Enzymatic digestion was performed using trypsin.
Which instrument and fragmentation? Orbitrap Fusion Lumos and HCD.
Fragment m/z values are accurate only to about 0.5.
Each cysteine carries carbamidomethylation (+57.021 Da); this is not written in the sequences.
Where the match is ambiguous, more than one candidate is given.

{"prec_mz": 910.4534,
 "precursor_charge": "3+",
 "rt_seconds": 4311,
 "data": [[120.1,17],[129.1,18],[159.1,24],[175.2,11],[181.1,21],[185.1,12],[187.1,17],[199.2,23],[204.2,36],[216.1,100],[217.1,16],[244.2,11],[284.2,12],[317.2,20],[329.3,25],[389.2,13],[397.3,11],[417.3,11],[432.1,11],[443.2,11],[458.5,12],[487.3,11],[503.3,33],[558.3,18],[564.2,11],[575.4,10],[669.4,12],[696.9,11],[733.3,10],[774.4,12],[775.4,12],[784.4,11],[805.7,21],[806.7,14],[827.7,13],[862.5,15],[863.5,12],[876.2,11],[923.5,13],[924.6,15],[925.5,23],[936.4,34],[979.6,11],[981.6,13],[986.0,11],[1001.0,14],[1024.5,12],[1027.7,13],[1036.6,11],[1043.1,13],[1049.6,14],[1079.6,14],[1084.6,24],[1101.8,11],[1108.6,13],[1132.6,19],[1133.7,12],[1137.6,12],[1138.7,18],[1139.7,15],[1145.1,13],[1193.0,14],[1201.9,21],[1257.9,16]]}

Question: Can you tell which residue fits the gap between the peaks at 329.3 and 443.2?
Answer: The gap comes to 113.9. The residue that fits is asparagine (N), residue mass 114.0.

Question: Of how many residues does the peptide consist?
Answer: 23 residues.

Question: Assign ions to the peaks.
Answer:
mz,ion
204.2,y2 +GK
317.2,y3 +L
503.3,y4 +W
925.5,y7 +CYV
1024.5,y8 +V
862.5,y14²⁺
936.4,y15²⁺ +F
1043.1,y17²⁺ +DV
1257.9,y21²⁺
216.1,b2 +SQ
329.3,b3 +L
443.2,b4 +N
129.1,y1-H2O
187.1,y2-NH3
120.1,Imm-F
159.1,Imm-W

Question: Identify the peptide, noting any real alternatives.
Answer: SQLNSDDVFILDTEKVCYVWLGK, secure, 99%

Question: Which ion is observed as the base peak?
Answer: The ion at m/z 216.1 is b2, corresponding to the first 2 residues (SQ), charge 1+.

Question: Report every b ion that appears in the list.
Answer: b2, b3 and b4.

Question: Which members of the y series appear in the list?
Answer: y2, y3, y4, y7, y8, y14, y15, y17 and y21.

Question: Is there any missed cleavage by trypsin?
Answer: Missed after K15; count 1.